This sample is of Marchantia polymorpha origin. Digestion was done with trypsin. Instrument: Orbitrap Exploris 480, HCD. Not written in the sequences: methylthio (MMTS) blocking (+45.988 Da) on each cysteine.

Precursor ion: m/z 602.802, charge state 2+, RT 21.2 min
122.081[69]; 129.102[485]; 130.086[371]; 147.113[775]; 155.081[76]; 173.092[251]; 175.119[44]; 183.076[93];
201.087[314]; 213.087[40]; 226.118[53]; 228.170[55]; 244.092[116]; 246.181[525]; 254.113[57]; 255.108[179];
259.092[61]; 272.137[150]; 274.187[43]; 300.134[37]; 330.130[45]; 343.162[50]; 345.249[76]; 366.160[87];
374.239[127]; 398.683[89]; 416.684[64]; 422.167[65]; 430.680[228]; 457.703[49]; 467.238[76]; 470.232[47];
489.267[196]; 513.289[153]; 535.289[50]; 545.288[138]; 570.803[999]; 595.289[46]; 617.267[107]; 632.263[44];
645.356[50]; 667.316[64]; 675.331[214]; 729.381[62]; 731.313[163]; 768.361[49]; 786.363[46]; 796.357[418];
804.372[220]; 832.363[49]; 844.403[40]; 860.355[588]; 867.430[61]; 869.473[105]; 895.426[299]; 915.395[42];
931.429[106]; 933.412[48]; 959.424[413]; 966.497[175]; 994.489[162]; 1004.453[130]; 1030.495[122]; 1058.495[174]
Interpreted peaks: y1 +K 147.11, y2 +V 246.18, y3 +V 345.25, y8++ 467.24, y9++ +R 545.29, b2 +DR 272.14, b4 +PT 470.23, b5 +M(ox) 617.27, b6 +N 731.31, b6++ 366.16, b7 +E 860.36, b7++ 430.68, b8 +V 959.42, b9 +V 1058.50, y1-H2O 129.10, y1-NH3 130.09, y2-H2O 228.17, y8-CH4SO 869.47, y9-CH4SO++ 513.29, b2-NH3 255.11, b5-H2O++ 300.13, b6-CH4SO 667.32, b7-CH4SO 796.36, b7-NH3++ 422.17, b8-CH4SO 895.43, b9-CH4SO 994.49, a7 832.36, a8 931.43, a9 1030.50, p-CH4SO++ 570.80, int NE 244.09, int NEV 343.16
Possible peptides:
1) DRPTM(ox)NEVVK (very strong, 99%)
Elemental formula: C49H85N15O18S | Theoretical neutral mass: 1203.5918 Da | Share of listed intensity explained: 71% | Bond coverage: 8 of 9 | Protein match: non-specific serine/threonine protein kinase (AXG93_1626s1030, A0A176WAC8) | Species: Marchantia polymorpha | Stretches of unproven order: P3-T4